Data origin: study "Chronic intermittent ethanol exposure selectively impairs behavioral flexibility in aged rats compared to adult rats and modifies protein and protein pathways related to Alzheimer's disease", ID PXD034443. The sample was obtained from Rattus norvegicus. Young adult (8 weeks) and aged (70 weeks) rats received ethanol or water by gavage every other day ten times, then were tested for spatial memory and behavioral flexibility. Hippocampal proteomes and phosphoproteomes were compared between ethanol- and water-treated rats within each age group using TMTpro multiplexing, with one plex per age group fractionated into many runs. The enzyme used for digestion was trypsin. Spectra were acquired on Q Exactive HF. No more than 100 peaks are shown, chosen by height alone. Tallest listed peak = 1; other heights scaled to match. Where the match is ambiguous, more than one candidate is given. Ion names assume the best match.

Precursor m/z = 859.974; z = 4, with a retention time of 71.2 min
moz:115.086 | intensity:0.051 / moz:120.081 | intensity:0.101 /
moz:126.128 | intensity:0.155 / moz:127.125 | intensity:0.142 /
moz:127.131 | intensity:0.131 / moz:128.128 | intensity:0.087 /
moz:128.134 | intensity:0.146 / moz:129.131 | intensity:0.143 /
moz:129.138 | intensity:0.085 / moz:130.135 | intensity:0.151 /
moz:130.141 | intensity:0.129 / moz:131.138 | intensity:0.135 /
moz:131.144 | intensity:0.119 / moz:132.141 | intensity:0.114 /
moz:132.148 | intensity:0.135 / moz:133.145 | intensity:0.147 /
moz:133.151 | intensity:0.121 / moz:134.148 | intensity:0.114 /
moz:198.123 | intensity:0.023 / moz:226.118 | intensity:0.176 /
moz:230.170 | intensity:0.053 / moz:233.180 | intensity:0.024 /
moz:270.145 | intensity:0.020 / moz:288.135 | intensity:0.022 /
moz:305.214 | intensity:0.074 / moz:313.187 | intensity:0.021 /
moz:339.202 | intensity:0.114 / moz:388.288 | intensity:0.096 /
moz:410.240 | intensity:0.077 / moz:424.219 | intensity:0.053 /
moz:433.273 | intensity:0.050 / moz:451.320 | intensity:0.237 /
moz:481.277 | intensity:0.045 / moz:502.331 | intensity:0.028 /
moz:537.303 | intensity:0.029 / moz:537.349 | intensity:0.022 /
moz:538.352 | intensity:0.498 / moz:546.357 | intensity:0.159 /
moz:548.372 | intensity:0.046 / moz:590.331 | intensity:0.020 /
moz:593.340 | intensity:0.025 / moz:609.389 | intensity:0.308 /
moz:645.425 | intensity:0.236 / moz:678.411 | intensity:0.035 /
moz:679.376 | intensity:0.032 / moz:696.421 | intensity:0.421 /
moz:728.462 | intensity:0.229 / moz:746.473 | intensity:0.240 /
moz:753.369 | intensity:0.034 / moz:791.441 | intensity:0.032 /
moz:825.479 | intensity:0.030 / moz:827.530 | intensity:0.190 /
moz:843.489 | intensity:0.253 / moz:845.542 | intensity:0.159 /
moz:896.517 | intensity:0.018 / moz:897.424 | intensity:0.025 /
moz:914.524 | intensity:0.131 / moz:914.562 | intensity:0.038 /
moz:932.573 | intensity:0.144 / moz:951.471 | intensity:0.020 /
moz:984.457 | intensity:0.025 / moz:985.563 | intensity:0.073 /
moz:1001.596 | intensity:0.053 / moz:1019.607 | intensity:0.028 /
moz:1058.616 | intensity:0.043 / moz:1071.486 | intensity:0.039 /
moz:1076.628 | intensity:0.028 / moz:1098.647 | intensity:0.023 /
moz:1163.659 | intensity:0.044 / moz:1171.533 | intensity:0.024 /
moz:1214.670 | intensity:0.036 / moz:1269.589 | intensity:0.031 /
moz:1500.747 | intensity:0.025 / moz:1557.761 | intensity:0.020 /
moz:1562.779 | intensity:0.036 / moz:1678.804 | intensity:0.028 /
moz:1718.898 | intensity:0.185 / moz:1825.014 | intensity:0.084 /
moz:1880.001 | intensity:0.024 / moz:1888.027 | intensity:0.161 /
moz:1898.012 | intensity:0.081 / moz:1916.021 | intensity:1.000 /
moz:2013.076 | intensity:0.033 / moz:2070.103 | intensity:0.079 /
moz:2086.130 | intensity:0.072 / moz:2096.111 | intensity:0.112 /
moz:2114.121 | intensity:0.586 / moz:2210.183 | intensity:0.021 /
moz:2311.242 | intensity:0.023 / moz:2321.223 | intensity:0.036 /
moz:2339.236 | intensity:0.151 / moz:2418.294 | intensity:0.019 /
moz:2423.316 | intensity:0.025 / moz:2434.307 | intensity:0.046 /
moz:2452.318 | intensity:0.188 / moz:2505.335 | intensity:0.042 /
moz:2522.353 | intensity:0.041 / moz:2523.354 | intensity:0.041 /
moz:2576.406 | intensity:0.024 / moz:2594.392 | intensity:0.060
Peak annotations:
451.32: y1 +K[+304.2071]
538.35: y2 +S
609.39: y3 +A
696.42: y4 +S
843.49: y5 +F
914.52: y6 +A
985.56: y7 +A
1098.65: y8 +L
2418.29: y17
433.27: b2 +[+304.2071]-GA
546.36: b3 +I
645.43: b4 +V
746.47: b5 +T
845.54: b6 +V
932.57: b7 +S
1019.61: b8 +S
1076.63: b9 +G
1163.66: b10 +S
1916.02: b13 +C[+57.0215]C[+57.0215]K[+304.2071]
2013.08: b14 +P
2114.12: b15 +T
2339.24: b17 +PQ
2452.32: b18 +L
2594.39: b20 +AA
678.41: y4-H2O
825.48: y5-H2O
896.52: y6-H2O
728.46: b5-H2O
827.53: b6-H2O
914.56: b7-H2O
1001.60: b8-H2O
1058.62: b9-H2O
1898.01: b13-H2O
2096.11: b15-H2O
2321.22: b17-H2O
2434.31: b18-H2O
1888.03: a13
2086.13: a15
2311.24: a17
198.12: internal PQ-CO
226.12: internal PQ
313.19: internal QLA
339.20: internal PQL
410.24: internal PQLA
424.22: internal PTPQ
481.28: internal PQLAA
537.30: internal PTPQL
593.34: internal C[+57.0215]K[+304.2071]
753.37: internal C[+57.0215]C[+57.0215]K[+304.2071]
791.44: internal C[+57.0215]K[+304.2071]PT
120.08: F immonium
305.21: intact tag
126.13: tag reporter
127.13: tag reporter
127.13: tag reporter
128.13: tag reporter
128.13: tag reporter
129.13: tag reporter
129.14: tag reporter
130.14: tag reporter
130.14: tag reporter
131.14: tag reporter
131.14: tag reporter
132.14: tag reporter
132.15: tag reporter
133.15: tag reporter
133.15: tag reporter
134.15: tag reporter
Likeliest peptide: [+304.2071]-GAIVTVSSGSC[+57.0215]C[+57.0215]K[+304.2071]PTPQLAAFSASK[+304.2071]
Conf.: 99%
Other possibilities: none close
Elemental formula: C131[13C]21H253N33[15N]6O45S2
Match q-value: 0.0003
Protein's organism: Rattus norvegicus
Neutral mass: 3435.867 Da
Residues the ladder does not order: G1-A2, C11-K13, P16-Q17